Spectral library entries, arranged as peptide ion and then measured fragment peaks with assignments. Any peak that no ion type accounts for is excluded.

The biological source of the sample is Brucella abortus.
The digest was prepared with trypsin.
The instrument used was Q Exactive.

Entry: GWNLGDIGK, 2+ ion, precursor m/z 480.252
• [129.103,17] y1-H2O
• [147.113,10] y1
• [159.093,11] imm. W
• [186.124,9] y2-H2O
• [200.140,15] int(NL-CO)
• [201.125,53] int(DI-CO)
• [204.135,53] y2
• [216.114,100] a2
• [228.134,19] int(NL)
• [229.118,6] int(DI)
• [244.109,70] b2
• [286.139,23] int(LGD)
• [317.219,44] y3
• [358.151,15] b3
• [400.183,28] int(NLGD)
• [432.245,9] y4
• [489.268,53] y5
• [602.353,30] y6
• [699.368,33] y7-NH3
• [716.395,67] y7
Match confidence: 99%

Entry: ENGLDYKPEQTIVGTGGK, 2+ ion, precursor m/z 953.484
• [129.103,28] y1-H2O
• [204.136,6] y2
• [226.083,6] b2-H2O
• [261.157,15] y3
• [283.105,7] b3-H2O
• [286.141,4] int(GLD)
• [292.165,5] int(YK)
• [301.117,11] b3
• [362.205,12] y4
• [396.187,4] b4-H2O
• [401.213,4] y5-H2O
• [419.226,41] y5
• [511.214,16] b5-H2O
• [518.294,22] y6
• [675.263,4] b6-NH3
• [944.488,22] precursor-H2O^2
• [944.979,32] precursor-NH3^2
• [1068.582,4] y11-H2O
• [1086.580,100] y11
• [1214.671,11] y12
• [1377.732,7] y13
Match confidence: 99%

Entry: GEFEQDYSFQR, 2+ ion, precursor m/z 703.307
• [120.081,100] imm. F
• [136.076,12] imm. Y
• [159.077,18] a2
• [175.119,20] y1
• [187.072,32] b2
• [249.124,22] int(EF-CO)
• [277.119,32] int(EF)
• [286.150,4] y2-NH3
• [303.178,12] y2
• [334.141,15] b3
• [405.179,3] int(FEQ)
• [445.176,2] b4-H2O
• [450.246,17] y3
• [537.276,43] y4
• [700.342,65] y5
• [798.345,4] y6-NH3
• [815.369,67] y6
• [925.410,7] y7-H2O
• [926.404,22] y7-NH3
• [943.419,82] y7
• [1054.461,9] y8-H2O
• [1072.474,43] y8
• [1219.538,21] y9
Match confidence: 99%

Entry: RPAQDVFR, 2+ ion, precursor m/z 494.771
• [120.081,38] imm. F
• [141.102,3] int(PA-CO)
• [157.109,32] y1-H2O
• [158.093,17] y1-NH3
• [169.097,3] int(PA)
• [175.119,66] y1
• [237.135,5] b2-NH3
• [254.162,5] b2
• [305.161,21] y2-NH3
• [412.181,4] int(PAQD)
• [416.720,14] y7^2
• [421.256,76] y3
• [453.257,4] b4
• [485.764,25] precursor-H2O^2
• [486.259,90] precursor-NH3^2
• [536.289,3] y4
• [550.273,4] b5-H2O
• [551.262,24] b5-NH3
• [568.285,100] b5
• [650.331,9] b6-NH3
• [664.340,11] y5
• [667.352,36] b6
• [735.380,18] y6
• [786.429,16] a7
• [814.423,23] b7
• [815.411,17] y7-NH3
• [832.433,77] y7
Match confidence: 99%

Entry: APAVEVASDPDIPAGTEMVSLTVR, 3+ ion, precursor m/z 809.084
• [141.103,26] a2
• [169.098,28] b2
• [175.120,7] y1
• [226.119,24] int(PAG)
• [375.238,7] y3
• [456.210,8] int(PAGTE)
• [468.249,16] b5
• [488.318,7] y4
• [496.277,16] int(PAVEV)
• [567.313,29] b6
• [575.351,38] y5
• [621.833,20] y12-H2O^2
• [630.835,52] y12^2
• [638.352,19] b7
• [674.421,30] y6
• [805.462,42] y7
• [822.401,9] b9-H2O
• [840.411,59] b9
• [934.509,34] y8
• [1035.554,20] y9
• [1052.488,44] b11
• [1074.554,6] y10-H2O
• [1092.576,65] y10
• [1163.620,41] y11
• [1165.580,26] b12
• [1242.642,18] y12-H2O
• [1260.665,100] y12
Match confidence: 99%